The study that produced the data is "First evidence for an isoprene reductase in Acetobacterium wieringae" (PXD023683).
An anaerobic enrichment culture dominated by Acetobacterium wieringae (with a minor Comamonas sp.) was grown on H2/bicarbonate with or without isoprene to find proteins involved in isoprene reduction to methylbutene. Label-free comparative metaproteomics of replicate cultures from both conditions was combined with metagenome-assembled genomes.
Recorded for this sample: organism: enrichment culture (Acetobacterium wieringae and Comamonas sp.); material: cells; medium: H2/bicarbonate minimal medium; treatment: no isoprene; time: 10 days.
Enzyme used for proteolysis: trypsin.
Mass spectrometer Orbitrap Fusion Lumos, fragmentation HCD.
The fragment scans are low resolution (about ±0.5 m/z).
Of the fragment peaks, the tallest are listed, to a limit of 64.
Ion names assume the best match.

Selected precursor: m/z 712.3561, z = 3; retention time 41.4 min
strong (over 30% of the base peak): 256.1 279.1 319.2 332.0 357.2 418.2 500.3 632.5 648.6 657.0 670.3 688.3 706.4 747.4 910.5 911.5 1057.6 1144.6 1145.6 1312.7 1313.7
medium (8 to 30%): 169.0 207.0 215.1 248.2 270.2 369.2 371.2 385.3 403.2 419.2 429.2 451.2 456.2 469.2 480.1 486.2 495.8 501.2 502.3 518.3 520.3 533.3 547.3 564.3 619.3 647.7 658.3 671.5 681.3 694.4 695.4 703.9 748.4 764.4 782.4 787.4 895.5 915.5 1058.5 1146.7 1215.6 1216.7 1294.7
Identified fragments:
248.2 → y(2) +TK
319.2 → y(3) +A
418.2 → y(4) +V
632.5 → y(6) +TI
747.4 → y(7) +D
910.5 → y(8) +Y
1057.6 → y(9) +F
1144.6 → y(10) +S
1215.6 → y(11) +A
1312.7 → y(12) +P
657.0 → y(12)^2+
1294.7 → y(12)-H2O
520.3 → b(5)-H2O
619.3 → b(6)-H2O
748.4 → y(7) 13C
911.5 → y(8) 13C
1058.5 → y(9) 13C
1145.6 → y(10) 13C
1216.7 → y(11) 13C
1313.7 → y(12) 13C
Candidate peptides:
1. DSFSTVSVPASFYDTIVATK, probability 0.99
Molecular formula: C97H147N21O33 | Error: -0.3 ppm | Explained intensity: 46%